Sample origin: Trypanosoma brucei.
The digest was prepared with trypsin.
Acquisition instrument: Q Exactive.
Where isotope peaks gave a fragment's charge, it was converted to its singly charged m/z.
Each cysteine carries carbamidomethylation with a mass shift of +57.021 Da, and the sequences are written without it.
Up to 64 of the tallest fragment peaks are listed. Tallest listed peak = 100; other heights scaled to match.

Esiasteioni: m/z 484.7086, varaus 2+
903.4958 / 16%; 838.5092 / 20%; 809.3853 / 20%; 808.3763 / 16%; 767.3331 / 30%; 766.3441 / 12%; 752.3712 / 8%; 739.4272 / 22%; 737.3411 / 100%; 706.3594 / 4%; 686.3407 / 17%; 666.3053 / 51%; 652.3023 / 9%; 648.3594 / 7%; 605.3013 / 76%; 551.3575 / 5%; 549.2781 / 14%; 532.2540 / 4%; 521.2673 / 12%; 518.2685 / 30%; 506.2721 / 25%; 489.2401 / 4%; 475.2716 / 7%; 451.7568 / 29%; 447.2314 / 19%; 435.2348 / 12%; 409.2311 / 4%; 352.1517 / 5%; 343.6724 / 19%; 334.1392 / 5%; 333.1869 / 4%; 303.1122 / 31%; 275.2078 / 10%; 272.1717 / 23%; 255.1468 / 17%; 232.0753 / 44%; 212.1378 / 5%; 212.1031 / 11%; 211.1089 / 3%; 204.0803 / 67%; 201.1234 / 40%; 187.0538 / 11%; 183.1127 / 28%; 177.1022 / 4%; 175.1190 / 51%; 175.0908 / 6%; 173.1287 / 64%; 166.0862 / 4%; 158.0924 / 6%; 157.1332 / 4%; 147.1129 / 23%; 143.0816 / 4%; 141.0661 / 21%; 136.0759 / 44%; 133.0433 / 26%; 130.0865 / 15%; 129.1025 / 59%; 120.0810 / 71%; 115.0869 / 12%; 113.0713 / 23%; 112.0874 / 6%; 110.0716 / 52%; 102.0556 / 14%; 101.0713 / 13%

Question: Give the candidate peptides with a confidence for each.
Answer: CAACAYPR [99%]

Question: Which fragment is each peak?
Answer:
immonium R-17	112.0874
a1	133.0433
immonium Y	136.0759
y1-17	158.0924
y1	175.1190
a2	204.0803
b2	232.0753
y2-17	255.1468
y2	272.1717
b3	303.1122
y3	435.2348
y4	506.2721
y5	666.3053
y6	737.3411
y7	808.3763

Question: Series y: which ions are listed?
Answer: y1, y2, y3, y4, y5, y6 and y7.